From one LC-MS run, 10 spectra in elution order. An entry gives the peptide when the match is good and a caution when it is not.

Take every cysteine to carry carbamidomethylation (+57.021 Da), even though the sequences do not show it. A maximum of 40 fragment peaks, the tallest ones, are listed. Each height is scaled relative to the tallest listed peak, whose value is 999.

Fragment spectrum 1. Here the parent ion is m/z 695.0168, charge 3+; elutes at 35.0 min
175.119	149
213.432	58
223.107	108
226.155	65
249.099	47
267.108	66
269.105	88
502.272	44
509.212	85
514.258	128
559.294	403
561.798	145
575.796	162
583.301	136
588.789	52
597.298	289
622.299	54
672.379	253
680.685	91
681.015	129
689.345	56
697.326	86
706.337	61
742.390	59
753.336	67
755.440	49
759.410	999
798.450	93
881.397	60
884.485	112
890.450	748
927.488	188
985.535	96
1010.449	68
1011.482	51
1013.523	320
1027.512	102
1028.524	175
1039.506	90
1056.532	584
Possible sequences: no peptide assigned
Neutral mass: 2082.029 Da

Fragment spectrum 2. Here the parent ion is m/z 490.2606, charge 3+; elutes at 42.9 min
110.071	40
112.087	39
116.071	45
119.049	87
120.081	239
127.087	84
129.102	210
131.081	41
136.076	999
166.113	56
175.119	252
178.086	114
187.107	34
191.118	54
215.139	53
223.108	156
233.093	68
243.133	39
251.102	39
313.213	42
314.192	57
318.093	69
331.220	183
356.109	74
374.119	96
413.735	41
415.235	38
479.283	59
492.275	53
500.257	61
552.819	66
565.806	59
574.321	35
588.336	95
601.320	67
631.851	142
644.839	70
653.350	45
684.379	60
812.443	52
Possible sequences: {"(+43.01)-YSAFKQAIADRR": "medium", "YSAFK(+43.01)QAIADRR": "very low"}
The doubt is over which residue is modified.
Neutral mass: 1467.760 Da
Annotated peaks under the best match: Y immonium = 136.076, y1 = 175.119, F immonium = 120.081, y2 = 331.220, y11++ = 631.851, y10++ = 588.336, y9++ = 552.819, y4-NH3 = 500.257, y6-NH3 = 684.379, y8++ = 479.283, y2-NH3 = 314.192, y2++ = 166.113, y7-NH3 = 812.443, R-NH3 immonium = 112.087, y7++ = 415.235

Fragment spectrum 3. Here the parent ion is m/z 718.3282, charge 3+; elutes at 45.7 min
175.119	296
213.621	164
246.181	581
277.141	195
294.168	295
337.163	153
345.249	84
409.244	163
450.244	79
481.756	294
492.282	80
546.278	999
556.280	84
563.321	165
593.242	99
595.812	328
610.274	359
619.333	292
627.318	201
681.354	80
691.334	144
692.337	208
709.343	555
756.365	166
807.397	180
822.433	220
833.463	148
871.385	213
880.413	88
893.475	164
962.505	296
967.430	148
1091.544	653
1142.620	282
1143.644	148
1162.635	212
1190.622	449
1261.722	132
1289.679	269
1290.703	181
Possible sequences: {"QAHLCVLANNCDEAM(+15.99)YVK isolated at M+1": "high"}
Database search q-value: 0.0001
Neutral mass: 2151.963 Da (M+1 peak)
Order not shown by the fragments: Q1-H3, N9-C11, V17-K18
Annotated peaks: y2 = 246.181, b6 = 709.343, b5 = 610.274, b7 = 822.433, y7 = 871.385, b6-H2O 13C = 692.337, y5 = 627.318, y6 = 756.365, y5-CH4SO = 563.321, b8 = 893.475, y3 = 409.244, b3 = 337.163, b6-H2O = 691.334, b5-NH3 = 593.242, y4 = 556.280, y4-CH4SO = 492.282, a6 = 681.354, b4 = 450.244

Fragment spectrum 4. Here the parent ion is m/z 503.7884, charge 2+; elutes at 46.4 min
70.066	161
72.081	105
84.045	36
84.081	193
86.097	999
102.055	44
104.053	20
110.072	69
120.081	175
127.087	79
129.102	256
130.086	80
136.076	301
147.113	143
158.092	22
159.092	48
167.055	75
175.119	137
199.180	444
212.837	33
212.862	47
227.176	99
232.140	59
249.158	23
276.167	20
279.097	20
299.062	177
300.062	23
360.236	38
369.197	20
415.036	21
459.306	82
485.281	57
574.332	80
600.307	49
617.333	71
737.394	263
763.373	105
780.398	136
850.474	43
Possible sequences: unassigned
Neutral mass: 1005.562 Da

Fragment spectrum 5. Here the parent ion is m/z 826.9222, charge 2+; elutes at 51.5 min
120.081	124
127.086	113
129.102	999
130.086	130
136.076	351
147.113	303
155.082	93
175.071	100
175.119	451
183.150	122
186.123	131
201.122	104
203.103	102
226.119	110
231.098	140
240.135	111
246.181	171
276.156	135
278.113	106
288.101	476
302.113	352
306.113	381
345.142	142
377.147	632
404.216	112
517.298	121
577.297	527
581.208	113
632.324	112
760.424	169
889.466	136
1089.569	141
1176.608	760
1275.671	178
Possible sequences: {"SSMAVSSLEKDLQEK isolated at M+1": "fairly high"}
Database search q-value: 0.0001
Neutral mass: 1651.830 Da (M+1 peak)
Order not shown by the fragments: S7-L8
Annotated peaks: y1-H2O = 129.102, y10 = 1176.608, b4 = 377.147, b3-H2O = 288.101, b3 = 306.113, y1 = 147.113, y11 = 1275.671, y6 = 760.424, y9 = 1089.569, y7 = 889.466, y2 = 276.156, y1-NH3 = 130.086, y4 = 517.298, y3 = 404.216, y5 = 632.324, a3 = 278.113, internal-SL = 201.122, b2 = 175.071

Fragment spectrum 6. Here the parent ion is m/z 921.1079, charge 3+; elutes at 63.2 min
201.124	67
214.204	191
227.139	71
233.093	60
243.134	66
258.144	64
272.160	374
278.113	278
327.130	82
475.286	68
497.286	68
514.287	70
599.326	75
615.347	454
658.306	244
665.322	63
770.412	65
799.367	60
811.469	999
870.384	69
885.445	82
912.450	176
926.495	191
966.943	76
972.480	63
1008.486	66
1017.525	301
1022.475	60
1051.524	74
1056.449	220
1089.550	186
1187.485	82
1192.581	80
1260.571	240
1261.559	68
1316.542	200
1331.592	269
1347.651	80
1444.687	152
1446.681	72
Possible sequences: {"TGLLEVSETEQELACQSDHSASLQK isolated at M+1": "fairly high"}
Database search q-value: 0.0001
Neutral mass: 2760.302 Da (M+1 peak)
Order not shown by the fragments: T1-L3, L4-E5, V6-E12, C15-Q16, H19-A21, S22-K25
Annotated peaks: y6-H2O = 615.347, b3 = 272.160, y12 = 1331.592, y11 = 1260.571, b9-H2O = 912.450, y13 = 1444.687, y8 = 885.445, b5 = 514.287, y4 = 475.286, y7 = 770.412, y2-NH3 = 258.144, y9 = 972.480

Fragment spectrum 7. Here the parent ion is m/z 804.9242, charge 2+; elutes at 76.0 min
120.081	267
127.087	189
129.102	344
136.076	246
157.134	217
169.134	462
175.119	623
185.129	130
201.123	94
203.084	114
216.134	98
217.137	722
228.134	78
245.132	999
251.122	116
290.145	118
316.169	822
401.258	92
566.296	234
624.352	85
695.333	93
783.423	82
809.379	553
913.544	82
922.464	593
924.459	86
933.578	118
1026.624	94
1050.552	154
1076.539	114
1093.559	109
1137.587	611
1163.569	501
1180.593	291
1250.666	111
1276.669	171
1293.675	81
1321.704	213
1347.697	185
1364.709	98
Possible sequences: {"IMAISK(+43.01)INEYIDR": "fairly high"}
Precursor error: -0.2 ppm
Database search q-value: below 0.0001
Neutral mass: 1607.834 Da
Order not shown by the fragments: I1-M2, Y10-I11
Annotated peaks: b2 = 245.132, b3 = 316.169, a2 = 217.137, y1 = 175.119, y7 = 922.464, y6 = 809.379, y9-NH3 = 1163.569, y9 = 1180.593, Y immonium = 136.076, y4 = 566.296, internal-AI-CO = 157.134, y11-NH3 = 1347.697, internal-AI = 185.129, y2 = 290.145, internal-MA = 203.084, y8-NH3 = 1076.539, y8 = 1093.559, y11 = 1364.709, internal-IS = 201.123, y5 = 695.333, y10 = 1293.675, internal-IN = 228.134

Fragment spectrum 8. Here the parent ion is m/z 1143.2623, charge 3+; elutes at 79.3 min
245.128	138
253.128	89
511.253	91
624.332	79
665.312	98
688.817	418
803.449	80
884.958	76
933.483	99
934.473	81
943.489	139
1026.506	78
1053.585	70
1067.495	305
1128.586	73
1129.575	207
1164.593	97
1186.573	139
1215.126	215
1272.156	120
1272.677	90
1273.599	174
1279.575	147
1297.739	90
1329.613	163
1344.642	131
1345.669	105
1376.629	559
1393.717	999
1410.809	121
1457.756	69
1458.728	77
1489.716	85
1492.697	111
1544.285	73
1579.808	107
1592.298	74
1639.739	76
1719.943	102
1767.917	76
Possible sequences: no peptide assigned
Neutral mass: 3426.765 Da

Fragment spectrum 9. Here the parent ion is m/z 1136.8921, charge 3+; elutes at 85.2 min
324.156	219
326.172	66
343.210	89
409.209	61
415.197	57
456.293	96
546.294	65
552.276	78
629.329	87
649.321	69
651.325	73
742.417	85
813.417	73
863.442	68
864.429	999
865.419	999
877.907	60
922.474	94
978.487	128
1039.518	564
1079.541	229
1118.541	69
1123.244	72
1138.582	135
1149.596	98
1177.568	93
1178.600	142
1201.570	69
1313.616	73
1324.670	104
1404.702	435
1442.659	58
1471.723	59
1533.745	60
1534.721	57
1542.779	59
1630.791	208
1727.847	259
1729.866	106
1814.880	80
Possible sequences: {"SPFTLTINEDTFNISPPEPEVTLPSETFER isolated at M+1": "fairly high"}
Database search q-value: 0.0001
Neutral mass: 3407.654 Da (M+1 peak)
Order not shown by the fragments: S1-L5, T6-D10, T11-I14, P19-E20, P24-E26, T27-R30
Annotated peaks: y15++ = 864.429, y7 = 865.419, y12 = 1404.702, y15 = 1727.847, y9 = 1079.541, internal-PPE = 324.156, y14 = 1630.791, y10 = 1178.600, y8 = 978.487, b6-H2O = 629.329, b7-H2O = 742.417, y16 = 1814.880, y4 = 552.276, b11-H2O = 1201.570, internal-PPEPEV = 649.321, b10 = 1118.541, internal-PEV = 326.172, b5 = 546.294, y13 = 1533.745, b4-H2O = 415.197

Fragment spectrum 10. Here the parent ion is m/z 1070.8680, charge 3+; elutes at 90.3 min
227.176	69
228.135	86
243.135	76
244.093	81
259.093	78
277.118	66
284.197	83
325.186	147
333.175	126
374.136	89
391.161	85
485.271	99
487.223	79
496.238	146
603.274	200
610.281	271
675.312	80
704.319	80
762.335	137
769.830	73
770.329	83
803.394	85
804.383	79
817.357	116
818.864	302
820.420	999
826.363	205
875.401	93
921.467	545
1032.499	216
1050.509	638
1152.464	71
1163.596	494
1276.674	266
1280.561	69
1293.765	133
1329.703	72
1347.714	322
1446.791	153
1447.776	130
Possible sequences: no peptide assigned
Neutral mass: 3209.582 Da

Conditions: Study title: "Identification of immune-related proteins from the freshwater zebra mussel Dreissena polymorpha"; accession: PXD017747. In terms of species, the sample is from Dreissena polymorpha. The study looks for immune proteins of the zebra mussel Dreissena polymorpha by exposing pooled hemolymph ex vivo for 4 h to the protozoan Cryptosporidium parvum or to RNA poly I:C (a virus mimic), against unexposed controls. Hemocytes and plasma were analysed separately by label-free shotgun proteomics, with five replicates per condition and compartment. Digested with trypsin. MS instrument: Q Exactive HF.